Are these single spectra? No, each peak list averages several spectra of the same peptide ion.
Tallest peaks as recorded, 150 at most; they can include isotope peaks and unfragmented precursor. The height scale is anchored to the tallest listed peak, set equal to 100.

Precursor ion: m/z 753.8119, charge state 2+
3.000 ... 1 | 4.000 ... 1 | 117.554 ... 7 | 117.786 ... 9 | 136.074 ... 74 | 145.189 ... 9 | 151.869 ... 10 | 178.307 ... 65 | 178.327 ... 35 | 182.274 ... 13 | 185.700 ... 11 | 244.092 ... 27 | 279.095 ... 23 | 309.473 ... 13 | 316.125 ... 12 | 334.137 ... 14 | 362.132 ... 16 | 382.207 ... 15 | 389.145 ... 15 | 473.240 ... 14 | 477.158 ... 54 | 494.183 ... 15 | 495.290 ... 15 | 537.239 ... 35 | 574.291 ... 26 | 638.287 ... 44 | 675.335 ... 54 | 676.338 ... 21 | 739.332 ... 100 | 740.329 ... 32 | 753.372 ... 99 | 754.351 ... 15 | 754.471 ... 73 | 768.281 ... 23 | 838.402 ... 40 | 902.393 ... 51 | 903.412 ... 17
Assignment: Q[Gln->pyro-Glu]SYDQYTTNM[Oxidation]TR (prob. 99%)
Mods: cyclisation to pyroglutamate on Q1 and oxidation on M10 | Theoretical neutral mass: 1505.6093 Da | Explained intensity: 61% | Protein match: Protein TraG (traG, P33790) | Stretches of unproven order: Q1-Y3, N9-R12
Fragment matches: y4 = 537.239, y5 = 638.287, y6 = 739.332, y7 = 902.393, b3 = 362.132, b4 = 477.158, b6 = 768.281, y4-CH4SO = 473.240, y5-CH4SO = 574.291, y6-CH4SO = 675.335, y7-CH4SO = 838.402, a3 = 334.137, int DQ = 244.092, int YD = 279.095, int SYDQ = 494.183, imm Y = 136.074, y6-CH4SO M+1 = 676.338, y6 M+1 = 740.329

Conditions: Organism(s): Escherichia coli. The fragmentation method was HCD.